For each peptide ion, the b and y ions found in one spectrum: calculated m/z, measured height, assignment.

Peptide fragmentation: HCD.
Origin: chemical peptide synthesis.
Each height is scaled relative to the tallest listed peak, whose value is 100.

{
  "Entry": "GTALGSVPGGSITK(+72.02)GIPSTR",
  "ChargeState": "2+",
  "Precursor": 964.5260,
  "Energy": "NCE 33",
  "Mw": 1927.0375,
  "ions": {"175.119": [10, "y1"],"230.114": [13, "b3"],"343.198": [3, "b4"],"363.199": [2, "y3"],"460.251": [34, "y4"],"630.357": [10, "y6"],"671.870": [8, "y13²⁺"],"830.473": [3, "y7"],"885.491": [9, "y18²⁺"],"931.521": [6, "y8"],"1188.658": [4, "y11"],"1245.680": [4, "y12"],"1342.733": [100, "y13"],"1441.801": [2, "y14"],"1585.854": [3, "y16"]}
}

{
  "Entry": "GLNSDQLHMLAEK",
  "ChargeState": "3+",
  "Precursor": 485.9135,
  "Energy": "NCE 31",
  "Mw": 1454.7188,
  "ions": {"147.113": [100, "y1"],"171.113": [78, "b2"],"276.155": [24, "y2"],"285.156": [13, "b3"],"296.162": [5, "y5²⁺"],"347.193": [28, "y3"],"364.692": [6, "y6²⁺"],"421.234": [7, "y7²⁺"],"460.277": [25, "y4"],"485.263": [82, "y8²⁺"],"542.776": [25, "y9²⁺"],"555.274": [2, "b10²⁺"],"586.292": [47, "y10²⁺"],"591.317": [19, "y5"],"643.314": [55, "y11²⁺"],"728.376": [43, "y6"],"841.460": [18, "y7"],"865.416": [9, "b8"],"969.519": [10, "y8"],"1084.546": [15, "y9"]}
}

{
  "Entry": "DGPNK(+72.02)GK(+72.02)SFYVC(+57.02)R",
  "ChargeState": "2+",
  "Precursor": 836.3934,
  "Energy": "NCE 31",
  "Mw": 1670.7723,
  "ions": {"173.056": [1, "b2"],"175.119": [100, "y1"],"270.108": [3, "b3"],"321.148": [1, "b6²⁺"],"384.151": [15, "b4"],"421.206": [1, "b7²⁺"],"538.256": [2, "b9²⁺"],"544.763": [5, "y8²⁺"],"584.267": [10, "b5"],"597.281": [2, "y4"],"641.289": [4, "b6"],"669.322": [1, "b11²⁺"],"744.350": [3, "y5"],"778.880": [12, "y12²⁺"],"928.437": [1, "b8"],"1031.498": [2, "y7"],"1075.505": [2, "b9"],"1088.519": [17, "y8"]}
}

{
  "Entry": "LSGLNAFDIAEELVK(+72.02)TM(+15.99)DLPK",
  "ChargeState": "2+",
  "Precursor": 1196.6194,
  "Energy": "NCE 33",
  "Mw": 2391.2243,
  "ions": {"147.113": [28, "y1"],"201.123": [24, "b2"],"244.166": [100, "y2"],"258.145": [62, "b3"],"357.250": [27, "y3"],"371.229": [19, "b4"],"472.277": [17, "y4"],"485.272": [20, "b5"],"556.309": [51, "b6"],"619.312": [18, "y5"],"703.377": [19, "b7"],"720.360": [58, "y6"],"818.404": [42, "b8"],"920.476": [51, "y7"],"931.488": [18, "b9"],"1019.544": [38, "y8"],"1132.628": [24, "y9"],"1261.671": [20, "y10"],"1390.713": [37, "y11"],"1461.750": [62, "y12"],"1574.835": [15, "y13"],"1689.862": [19, "y14"],"1836.930": [13, "y15"]}
}

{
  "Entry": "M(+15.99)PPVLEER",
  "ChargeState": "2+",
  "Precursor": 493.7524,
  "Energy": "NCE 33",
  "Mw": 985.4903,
  "ions": {"175.119": [21, "y1"],"245.095": [5, "b2"],"304.162": [23, "y2"],"342.148": [1, "b3"],"371.708": [15, "y6²⁺"],"420.235": [21, "y7²⁺"],"433.204": [9, "y3"],"546.288": [33, "y4"],"645.357": [24, "y5"],"742.409": [100, "y6"],"839.462": [20, "y7"]}
}

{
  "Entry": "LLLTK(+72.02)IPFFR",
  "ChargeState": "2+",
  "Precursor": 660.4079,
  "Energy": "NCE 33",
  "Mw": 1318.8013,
  "ions": {"175.119": [10, "y1"],"227.175": [48, "b2"],"322.187": [1, "y2"],"340.259": [5, "b3"],"440.258": [2, "y6²⁺"],"441.307": [3, "b4"],"469.256": [2, "y3"],"490.782": [4, "y7²⁺"],"566.309": [100, "y4"],"641.423": [4, "b5"],"679.393": [45, "y5"],"879.509": [43, "y6"],"980.556": [76, "y7"],"1093.641": [64, "y8"],"1206.724": [5, "y9"]}
}

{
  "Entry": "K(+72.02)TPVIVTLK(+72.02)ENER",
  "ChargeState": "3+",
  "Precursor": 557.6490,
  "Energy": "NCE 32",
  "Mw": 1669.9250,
  "ions": {"175.119": [28, "y1"],"209.606": [1, "y3²⁺"],"302.171": [29, "b2"],"304.162": [10, "y2"],"306.192": [4, "b5²⁺"],"355.726": [1, "b6²⁺"],"374.185": [12, "y5²⁺"],"399.224": [8, "b3"],"406.250": [4, "b7²⁺"],"418.204": [28, "y3"],"430.727": [3, "y6²⁺"],"481.251": [7, "y7²⁺"],"498.292": [42, "b4"],"547.247": [76, "y4"],"611.376": [58, "b5"],"684.393": [1, "b11²⁺"],"685.388": [2, "y11²⁺"],"710.445": [18, "b6"],"747.363": [100, "y5"],"811.492": [9, "b7"],"860.447": [49, "y6"],"924.576": [4, "b8"],"961.495": [52, "y7"],"1060.563": [5, "y8"],"1173.647": [2, "y9"]}
}